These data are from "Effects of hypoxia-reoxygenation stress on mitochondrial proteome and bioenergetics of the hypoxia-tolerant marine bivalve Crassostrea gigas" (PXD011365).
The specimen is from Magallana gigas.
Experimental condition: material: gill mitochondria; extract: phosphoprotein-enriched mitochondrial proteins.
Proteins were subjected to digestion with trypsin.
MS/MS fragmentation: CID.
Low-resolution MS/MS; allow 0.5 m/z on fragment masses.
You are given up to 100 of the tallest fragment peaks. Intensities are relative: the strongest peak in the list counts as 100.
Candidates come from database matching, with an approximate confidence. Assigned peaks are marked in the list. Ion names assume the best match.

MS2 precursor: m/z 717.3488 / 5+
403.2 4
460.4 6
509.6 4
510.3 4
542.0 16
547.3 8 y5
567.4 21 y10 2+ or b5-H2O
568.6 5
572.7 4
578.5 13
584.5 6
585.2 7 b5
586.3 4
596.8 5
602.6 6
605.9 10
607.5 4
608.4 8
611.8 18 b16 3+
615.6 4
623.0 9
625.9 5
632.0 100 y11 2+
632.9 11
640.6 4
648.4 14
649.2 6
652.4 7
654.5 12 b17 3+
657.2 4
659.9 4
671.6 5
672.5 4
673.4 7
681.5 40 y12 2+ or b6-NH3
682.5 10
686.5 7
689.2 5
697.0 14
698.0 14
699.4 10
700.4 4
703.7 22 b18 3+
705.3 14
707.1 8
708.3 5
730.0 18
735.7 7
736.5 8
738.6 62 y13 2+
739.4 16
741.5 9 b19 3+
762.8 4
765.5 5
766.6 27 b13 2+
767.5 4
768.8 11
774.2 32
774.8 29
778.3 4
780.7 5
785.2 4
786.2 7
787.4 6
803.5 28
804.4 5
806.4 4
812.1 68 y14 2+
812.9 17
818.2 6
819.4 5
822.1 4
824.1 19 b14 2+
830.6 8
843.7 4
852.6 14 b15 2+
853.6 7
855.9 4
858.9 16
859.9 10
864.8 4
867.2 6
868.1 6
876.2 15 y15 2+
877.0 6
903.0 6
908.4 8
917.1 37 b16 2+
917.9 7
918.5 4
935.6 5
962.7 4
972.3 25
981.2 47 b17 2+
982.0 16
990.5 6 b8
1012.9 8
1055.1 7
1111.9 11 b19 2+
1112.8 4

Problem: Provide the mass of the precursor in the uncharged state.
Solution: 3581.708 Da, found by subtracting 1.00728 from the m/z and multiplying the difference by 5.

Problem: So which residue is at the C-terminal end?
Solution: Arginine, i.e. R.

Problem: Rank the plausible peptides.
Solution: LKLDDIYEGQKEVDGEQFNVEDVDEKPGAFR (firm)

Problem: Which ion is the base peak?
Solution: At m/z 632.0 the ion is y11 2+, which denotes the last 11 residues (EDVDEKPGAFR), charge 2+.

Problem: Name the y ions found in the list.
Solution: y5, y11, y13, y14 and y15.

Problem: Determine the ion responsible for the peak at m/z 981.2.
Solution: m/z: 981.2 | Ion: b17 2+ | Description: the first 17 residues (LKLDDIYEGQKEVDGEQ), charge 2+

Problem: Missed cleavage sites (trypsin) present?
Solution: Yes: after K2 and K11 (2 in all).